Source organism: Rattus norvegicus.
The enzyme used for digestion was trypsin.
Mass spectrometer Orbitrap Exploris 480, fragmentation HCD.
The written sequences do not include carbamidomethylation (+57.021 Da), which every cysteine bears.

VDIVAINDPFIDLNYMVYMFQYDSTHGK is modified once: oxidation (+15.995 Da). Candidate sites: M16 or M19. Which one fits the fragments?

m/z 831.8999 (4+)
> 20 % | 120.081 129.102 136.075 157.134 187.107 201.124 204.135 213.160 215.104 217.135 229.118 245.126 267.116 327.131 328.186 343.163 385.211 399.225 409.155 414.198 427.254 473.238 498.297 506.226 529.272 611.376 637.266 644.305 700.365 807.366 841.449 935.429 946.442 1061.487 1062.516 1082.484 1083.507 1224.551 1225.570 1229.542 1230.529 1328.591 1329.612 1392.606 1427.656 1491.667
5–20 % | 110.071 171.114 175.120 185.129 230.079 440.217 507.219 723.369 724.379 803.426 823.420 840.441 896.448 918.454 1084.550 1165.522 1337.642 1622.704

With the modification at M19, the peptide reads VDIVAINDPFIDLNYMVYM[Oxidation]FQYDSTHGK. Agreement with y10 at 1229.542, y11 at 1392.606 and y12 at 1491.667 is found for M19 but not for M16.

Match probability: 90%
Fragment annotation: {"136.075": "imm. Y", "328.186": "b3", "1392.606": "y11", "807.366": "y7", "1328.591": "y11-CH4SO", "120.081": "imm. F", "1082.484": "y9", "498.297": "b5", "935.429": "y8", "343.163": "int IND", "473.238": "int DPFI", "201.124": "int DI-CO", "644.305": "y6", "399.225": "int DIVA", "1491.667": "y12", "1229.542": "y10", "327.131": "int NDP", "229.118": "int DI", "506.226": "int DLNY", "215.104": "b2", "611.376": "b6", "1427.656": "y12-CH4SO", "414.198": "int AIND", "529.272": "y5", "427.254": "b4", "409.155": "int NYM", "204.135": "y2", "157.134": "int AI-CO", "700.365": "int PFIDLN", "213.160": "int IV", "129.102": "y1-H2O", "187.107": "a2", "440.217": "int INDP", "230.079": "int ND", "823.420": "b8-NH3", "185.129": "int AI", "110.071": "imm. H", "840.441": "b8", "1622.704": "y13", "171.114": "int VA", "1084.550": "b10"}